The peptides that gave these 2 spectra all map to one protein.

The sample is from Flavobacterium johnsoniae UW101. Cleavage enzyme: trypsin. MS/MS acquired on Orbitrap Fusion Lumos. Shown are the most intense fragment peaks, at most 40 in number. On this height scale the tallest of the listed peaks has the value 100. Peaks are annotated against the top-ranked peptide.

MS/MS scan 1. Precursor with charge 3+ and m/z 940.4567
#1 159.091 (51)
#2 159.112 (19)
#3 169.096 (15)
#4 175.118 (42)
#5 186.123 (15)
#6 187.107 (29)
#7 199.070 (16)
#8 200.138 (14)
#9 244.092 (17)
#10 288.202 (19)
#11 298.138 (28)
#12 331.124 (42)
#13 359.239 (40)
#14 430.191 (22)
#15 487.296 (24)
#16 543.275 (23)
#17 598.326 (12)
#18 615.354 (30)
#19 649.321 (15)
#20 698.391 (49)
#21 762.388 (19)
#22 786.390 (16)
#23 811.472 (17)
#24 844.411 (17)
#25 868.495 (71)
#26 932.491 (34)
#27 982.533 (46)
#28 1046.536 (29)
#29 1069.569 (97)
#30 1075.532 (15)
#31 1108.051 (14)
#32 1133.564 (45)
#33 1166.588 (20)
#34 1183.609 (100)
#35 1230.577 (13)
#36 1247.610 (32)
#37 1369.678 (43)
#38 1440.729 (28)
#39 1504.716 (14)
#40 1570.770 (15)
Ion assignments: 175.118 = y1, 288.202 = y2, 359.239 = y3, 487.296 = y4, 615.354 = y5, 762.388 = y6, 932.491 = y8, 1046.536 = y9, 1133.564 = y10, 1247.610 = y11, 1504.716 = y13, 187.107 = b2, 430.191 = b4, 543.275 = b5, 786.390 = b7, 598.326 = y5-NH3, 698.391 = y6-CH4SO, 811.472 = y7-CH4SO, 868.495 = y8-CH4SO, 982.533 = y9-CH4SO, 1069.569 = y10-CH4SO, 1183.609 = y11-CH4SO, 1230.577 = y11-NH3, 1440.729 = y13-CH4SO, 169.096 = b2-H2O, 298.138 = b3-H2O, 649.321 = b12-H2O++, 159.112 = a2, 186.123 = int. GK, 244.092 = int. EN, 331.124 = int. SEN, 159.091 = W immonium
Sequence: VSENLKDNTGKEAWNSNGLM[+15.9949]QQAIR
Probability correct: 0.99

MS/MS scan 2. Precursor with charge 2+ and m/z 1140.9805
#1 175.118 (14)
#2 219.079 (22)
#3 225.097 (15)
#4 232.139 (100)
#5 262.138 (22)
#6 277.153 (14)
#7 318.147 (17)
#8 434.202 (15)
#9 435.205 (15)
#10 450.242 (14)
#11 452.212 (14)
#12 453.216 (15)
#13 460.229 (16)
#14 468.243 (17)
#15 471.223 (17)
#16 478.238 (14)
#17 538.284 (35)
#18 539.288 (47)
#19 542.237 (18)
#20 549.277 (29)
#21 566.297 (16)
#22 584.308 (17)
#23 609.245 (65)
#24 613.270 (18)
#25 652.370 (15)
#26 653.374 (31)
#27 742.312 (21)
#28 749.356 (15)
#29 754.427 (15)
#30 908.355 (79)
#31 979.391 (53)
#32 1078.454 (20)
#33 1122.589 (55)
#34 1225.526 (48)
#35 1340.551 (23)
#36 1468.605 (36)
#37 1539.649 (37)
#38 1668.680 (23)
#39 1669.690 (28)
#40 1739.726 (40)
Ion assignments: 175.118 = y1, 232.139 = y2, 609.245 = y5, 908.355 = y8, 979.391 = y9, 1078.454 = y10, 1225.526 = y11, 1340.551 = y12, 1468.605 = y14, 1539.649 = y15, 1668.680 = y16, 1739.726 = y17, 219.079 = b2, 318.147 = b3, 542.237 = b5, 613.270 = b6, 742.312 = b7, 478.238 = b5-CH4SO, 549.277 = b6-CH4SO, 749.356 = b8-CH4SO, 225.097 = int. SH, 1669.690 = y16 iso1
Sequence: M[+15.9949]AVSHAEAGADFVAPSDMMDGR
Probability correct: 0.99

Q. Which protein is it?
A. Delta-aminolevulinic acid dehydratase (Fjoh_0957, A5FLC6).

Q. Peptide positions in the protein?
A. VSENLKDNTGKEAWNSNGLMQQAIR (81-105), MAVSHAEAGADFVAPSDMMDGR (151-172).

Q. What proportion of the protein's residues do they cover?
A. 47 of 331 amino acid residues (14%).